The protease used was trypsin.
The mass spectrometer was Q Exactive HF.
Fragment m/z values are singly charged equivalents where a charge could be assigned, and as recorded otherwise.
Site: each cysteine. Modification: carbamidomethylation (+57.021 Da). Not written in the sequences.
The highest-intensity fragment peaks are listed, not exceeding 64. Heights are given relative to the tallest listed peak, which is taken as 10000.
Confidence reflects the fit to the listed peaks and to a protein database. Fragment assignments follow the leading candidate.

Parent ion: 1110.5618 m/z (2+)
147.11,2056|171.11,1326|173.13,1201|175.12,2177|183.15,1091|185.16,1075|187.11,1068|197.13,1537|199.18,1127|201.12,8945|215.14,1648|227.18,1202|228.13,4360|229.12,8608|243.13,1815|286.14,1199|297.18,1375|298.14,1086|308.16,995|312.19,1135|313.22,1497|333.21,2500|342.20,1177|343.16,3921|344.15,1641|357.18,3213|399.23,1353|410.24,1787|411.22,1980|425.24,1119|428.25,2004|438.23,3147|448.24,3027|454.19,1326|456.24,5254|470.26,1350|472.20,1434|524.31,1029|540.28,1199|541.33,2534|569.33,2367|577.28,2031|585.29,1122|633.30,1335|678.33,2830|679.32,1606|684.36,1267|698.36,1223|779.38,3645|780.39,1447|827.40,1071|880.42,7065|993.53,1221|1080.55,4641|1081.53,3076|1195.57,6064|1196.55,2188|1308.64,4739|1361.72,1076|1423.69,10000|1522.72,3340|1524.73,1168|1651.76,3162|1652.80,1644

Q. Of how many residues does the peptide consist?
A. Residues: 21.

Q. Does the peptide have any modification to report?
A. None.

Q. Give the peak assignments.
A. 147.11 is y1, 333.21 is y3, 448.24 is y4, 577.28 is y5, 678.33 is y6, 779.38 is y7, 880.42 is y8, 1080.55 is y10, 1195.57 is y11, 1308.64 is y12, 1423.69 is y13, 1522.72 is y14, 1651.76 is y15, 229.12 is b2, 342.20 is b3, 399.23 is b4, 456.24 is b5, 569.33 is b6, 698.36 is b7, 438.23 is b5-H2O, 201.12 is a2, 428.25 is a5, 541.33 is a6, 171.11 is int. LG, 187.11 is int. SV, 197.13 is int. LT-H2O, 199.18 is int. LL-CO, 215.14 is int. LT, 227.18 is int. LL, 228.13 is int. LGG, 243.13 is int. LE, 357.18 is int. GGLE

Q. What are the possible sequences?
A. DLLGGLEVDLDSLTTTEDSVK
Estimated confidence: 0.99

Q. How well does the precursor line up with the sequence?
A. Referenced to the computed m/z of 1110.5601, the error is +1.5 ppm.

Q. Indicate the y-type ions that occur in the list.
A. y1, y3, y4, y5, y6, y7, y8, y10, y11, y12, y13, y14 and y15.

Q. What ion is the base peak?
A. m/z 1423.69 = y13; the last 13 residues (DLDSLTTTEDSVK), charge 1+.

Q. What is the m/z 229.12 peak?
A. m/z 229.12 corresponds to b2, i.e. the first 2 residues (DL), charge 1+.